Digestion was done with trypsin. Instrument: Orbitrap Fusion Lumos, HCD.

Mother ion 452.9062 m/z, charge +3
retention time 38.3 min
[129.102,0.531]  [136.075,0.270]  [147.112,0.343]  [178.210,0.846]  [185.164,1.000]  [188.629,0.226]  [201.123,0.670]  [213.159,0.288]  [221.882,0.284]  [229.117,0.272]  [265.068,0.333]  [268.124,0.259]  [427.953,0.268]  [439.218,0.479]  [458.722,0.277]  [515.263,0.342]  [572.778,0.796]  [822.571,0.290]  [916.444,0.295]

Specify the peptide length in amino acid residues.
Peptide length = 11 residues.

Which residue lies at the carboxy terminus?
Lysine, K.

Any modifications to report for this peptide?
No modification to report.

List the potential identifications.
LVDLSKFDYEK (near certain, 99%)

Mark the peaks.
129.102,y1-H2O
136.075,Y immonium
147.112,y1
185.164,a2
201.123,internal LS
213.159,b2
229.117,internal DL
439.218,y3
458.722,y7++
515.263,y8++
572.778,y9++
916.444,y7

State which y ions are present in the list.
y1, y3, y7, y8 and y9.

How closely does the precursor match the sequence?
Referenced to the computed m/z of 452.9064, the error is -0.4 ppm.